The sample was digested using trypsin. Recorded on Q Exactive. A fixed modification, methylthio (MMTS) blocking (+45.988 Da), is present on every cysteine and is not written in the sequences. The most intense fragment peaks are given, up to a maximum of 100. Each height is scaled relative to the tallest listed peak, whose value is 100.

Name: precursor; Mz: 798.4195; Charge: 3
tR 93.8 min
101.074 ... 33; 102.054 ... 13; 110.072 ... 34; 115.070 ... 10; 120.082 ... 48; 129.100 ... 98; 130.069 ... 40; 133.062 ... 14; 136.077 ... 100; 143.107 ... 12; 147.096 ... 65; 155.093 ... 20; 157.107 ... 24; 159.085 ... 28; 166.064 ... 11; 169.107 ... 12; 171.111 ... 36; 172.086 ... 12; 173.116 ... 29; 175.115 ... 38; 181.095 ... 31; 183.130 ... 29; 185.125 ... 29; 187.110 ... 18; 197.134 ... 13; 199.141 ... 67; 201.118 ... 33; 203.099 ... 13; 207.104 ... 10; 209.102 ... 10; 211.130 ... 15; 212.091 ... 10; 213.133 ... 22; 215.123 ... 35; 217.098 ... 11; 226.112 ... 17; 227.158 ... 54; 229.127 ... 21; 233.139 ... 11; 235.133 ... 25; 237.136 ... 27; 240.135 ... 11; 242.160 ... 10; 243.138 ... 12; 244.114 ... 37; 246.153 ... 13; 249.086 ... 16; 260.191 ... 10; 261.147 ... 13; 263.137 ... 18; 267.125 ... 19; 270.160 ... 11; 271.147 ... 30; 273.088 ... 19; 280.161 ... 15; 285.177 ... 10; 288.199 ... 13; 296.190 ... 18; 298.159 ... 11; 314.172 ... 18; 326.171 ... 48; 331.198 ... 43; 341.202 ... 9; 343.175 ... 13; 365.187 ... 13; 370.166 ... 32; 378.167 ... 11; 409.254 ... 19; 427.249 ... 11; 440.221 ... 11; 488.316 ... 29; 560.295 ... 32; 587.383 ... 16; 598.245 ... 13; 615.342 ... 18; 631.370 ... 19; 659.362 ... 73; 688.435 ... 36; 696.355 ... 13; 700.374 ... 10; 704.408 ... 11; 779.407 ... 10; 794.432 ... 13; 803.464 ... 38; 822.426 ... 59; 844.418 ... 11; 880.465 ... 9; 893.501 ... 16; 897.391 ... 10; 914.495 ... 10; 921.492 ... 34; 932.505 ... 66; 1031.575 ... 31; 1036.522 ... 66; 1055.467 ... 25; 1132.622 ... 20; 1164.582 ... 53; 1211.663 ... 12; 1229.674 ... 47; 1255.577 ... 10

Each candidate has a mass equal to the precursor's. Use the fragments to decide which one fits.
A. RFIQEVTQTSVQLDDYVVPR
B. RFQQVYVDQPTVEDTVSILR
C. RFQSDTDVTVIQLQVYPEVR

Option B.

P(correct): 0.99
Annotated peaks:
m/z 488.316: y4
m/z 587.383: y5 +V
m/z 688.435: y6 +T
m/z 803.464: y7 +D
m/z 932.505: y8 +E
m/z 1031.575: y9 +V
m/z 1132.622: y10 +T
m/z 1229.674: y11 +P
m/z 615.342: y11(2+)
m/z 560.295: b4
m/z 659.362: b5 +V
m/z 822.426: b6 +Y
m/z 921.492: b7 +V
m/z 1036.522: b8 +D
m/z 1164.582: b9 +Q
m/z 157.107: y1-H2O
m/z 914.495: y8-H2O
m/z 1211.663: y11-H2O
m/z 631.370: a5
m/z 794.432: a6
m/z 893.501: a7
m/z 378.167: internal YVD
m/z 102.054: imm(E)
m/z 120.082: imm(F)
m/z 136.077: imm(Y)